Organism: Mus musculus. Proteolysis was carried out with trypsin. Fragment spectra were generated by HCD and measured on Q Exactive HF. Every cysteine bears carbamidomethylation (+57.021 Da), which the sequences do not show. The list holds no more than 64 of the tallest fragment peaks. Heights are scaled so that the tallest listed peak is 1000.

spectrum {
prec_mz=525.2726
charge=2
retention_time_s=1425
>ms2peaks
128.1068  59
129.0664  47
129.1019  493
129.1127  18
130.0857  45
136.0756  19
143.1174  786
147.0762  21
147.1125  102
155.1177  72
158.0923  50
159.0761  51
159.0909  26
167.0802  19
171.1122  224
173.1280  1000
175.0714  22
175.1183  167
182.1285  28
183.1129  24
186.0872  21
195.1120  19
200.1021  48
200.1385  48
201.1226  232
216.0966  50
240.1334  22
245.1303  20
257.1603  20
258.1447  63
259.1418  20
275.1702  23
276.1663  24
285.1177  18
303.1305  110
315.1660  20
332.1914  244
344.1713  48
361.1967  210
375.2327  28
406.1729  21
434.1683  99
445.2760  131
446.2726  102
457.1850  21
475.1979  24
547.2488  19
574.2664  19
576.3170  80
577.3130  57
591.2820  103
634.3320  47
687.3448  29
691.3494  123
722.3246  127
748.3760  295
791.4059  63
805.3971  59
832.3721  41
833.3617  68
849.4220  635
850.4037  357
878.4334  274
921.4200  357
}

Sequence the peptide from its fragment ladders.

The precursor at m/z 525.2726, charge 2+, has a neutral mass of 1048.531 Da.

Starting from water plus a proton (19.018), the y series reads from the C-terminus:
y1 175.1183: +156.1005 = R
y2 276.1663: +101.0480 = T
y3 375.2327: +99.0664 = V
y4 446.2726: +71.0399 = A
y5 577.3130: +131.0404 = M
y6 634.3320: +57.0190 = G
y7 691.3494: +57.0174 = G
y8 748.3760: +57.0266 = G
y9 849.4220: +101.0460 = T
Between the last y ion and the whole peptide (MH+): 200.12 = a gap consistent with L/I + S, or T + V

So far the sequence reads <gap 200.12>TGGGMAVTR, with masses in place of the unread parts.

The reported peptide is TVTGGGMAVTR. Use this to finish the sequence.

Gap 200.12 -> TV (200.116)
The peptide's calculated mass is 1048.534 Da.

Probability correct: 0.99
Ion assignments: immonium R (129.1127), y(1)-NH3 (158.0923), a(2) (173.1280), y(1) (175.1183), b(2)-H2O (183.1129), b(2) (201.1226), int TGG (216.0966), int VTG-H2O (240.1334), int VTG (258.1447), y(2)-NH3 (259.1418), y(2) (276.1663), int VTGG (315.1660), y(3) (375.2327), y(4) (446.2726), y(5) (577.3130), y(6) (634.3320), y(7) (691.3494), y(8) (748.3760), y(9) (849.4220)